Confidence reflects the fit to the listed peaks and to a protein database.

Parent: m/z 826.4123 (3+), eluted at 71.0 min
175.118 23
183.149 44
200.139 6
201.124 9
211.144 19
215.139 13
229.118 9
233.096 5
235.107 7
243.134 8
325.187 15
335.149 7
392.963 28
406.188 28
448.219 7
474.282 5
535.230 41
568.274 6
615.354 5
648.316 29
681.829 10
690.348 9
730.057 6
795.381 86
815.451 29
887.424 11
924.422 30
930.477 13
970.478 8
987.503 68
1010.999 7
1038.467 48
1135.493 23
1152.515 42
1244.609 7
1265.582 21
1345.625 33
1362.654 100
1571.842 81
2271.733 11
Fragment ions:
y1+ +R: 175.118
y2+ +C(cam): 335.149
y3+ +A: 406.188
y4+ +E: 535.230
y5+ +L: 648.316
y6+ +F: 795.381
y7+ +E: 924.422
y8+ +N: 1038.467
y9+ +N: 1152.515
y10+ +L: 1265.582
y11+ +P: 1362.654
y11++: 681.829
b2+ +LE: 243.134
b6+: 690.348
y9-NH3+: 1135.493
y11-NH3+: 1345.625
b8-H2O+: 887.424
a2+: 215.139
int. PI-CO: 183.149
int. PI: 211.144
int. SF: 235.107
int. PLN: 325.187
int. SFNV: 448.219
int. PLNNE: 568.274
What it could be:
#1 LESFNVQSPIPLNNEFLEAC(cam)R: 0.99
PTMs: carbamidomethylation on C20
Share of listed intensity explained: 69%
Cleavages seen: 13 of 20
Taxon: Schistosoma mansoni
Neutral mass: 2476.215 Da
Apparently also in the isolation window: VEPSNYQWEMNLGDGNGIWIR/3 at m/z 826.72, with b2+ 229.118, y3+ 474.282, y7+ 815.451, y8+ 930.477, y9+ 987.503

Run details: Sample organism: Schistosoma mansoni. Sample details: material: esophageal fragment; time: adult, 45 days after mouse infection. Proteins were cut into peptides with trypsin.